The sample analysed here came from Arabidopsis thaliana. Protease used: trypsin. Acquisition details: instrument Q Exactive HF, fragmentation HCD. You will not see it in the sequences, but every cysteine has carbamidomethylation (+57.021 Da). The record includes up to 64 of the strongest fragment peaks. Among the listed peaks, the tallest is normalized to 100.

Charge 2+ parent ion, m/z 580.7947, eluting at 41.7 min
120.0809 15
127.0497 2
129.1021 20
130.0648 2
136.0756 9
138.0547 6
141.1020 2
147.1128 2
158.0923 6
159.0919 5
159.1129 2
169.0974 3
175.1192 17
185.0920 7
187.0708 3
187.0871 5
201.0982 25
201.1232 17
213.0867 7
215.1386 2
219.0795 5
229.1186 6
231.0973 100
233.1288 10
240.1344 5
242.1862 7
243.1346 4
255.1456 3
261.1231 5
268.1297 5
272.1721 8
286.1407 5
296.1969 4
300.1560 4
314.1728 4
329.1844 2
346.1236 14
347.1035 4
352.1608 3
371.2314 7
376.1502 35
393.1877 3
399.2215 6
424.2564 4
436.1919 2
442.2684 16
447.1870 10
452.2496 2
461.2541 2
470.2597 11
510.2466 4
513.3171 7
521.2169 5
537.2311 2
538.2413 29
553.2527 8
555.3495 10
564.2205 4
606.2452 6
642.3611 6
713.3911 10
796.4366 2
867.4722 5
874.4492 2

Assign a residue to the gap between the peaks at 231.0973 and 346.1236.
Difference 115.0263, in line with aspartate (D) (residue mass 115.0269).

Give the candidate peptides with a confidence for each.
LKELAPYDPD
Reliability: 95%
Close rivals: none

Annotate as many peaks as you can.
immonium Y (136.0756); y2-H2O+ (213.0867); y2+ (231.0973); b2+ (242.1862); int. ELA (314.1728); y3+ (346.1236); b3+ (371.2314); int. PYD (376.1502); int. KELA (442.2684); int. APYD (447.1870); b5+ (555.3495); y5+ (606.2452)

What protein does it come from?
Small ribosomal subunit protein eS19z (RPS19A, Q9SGA6), residues 43 to 52; the same sequence is also encoded elsewhere (other genes: 3).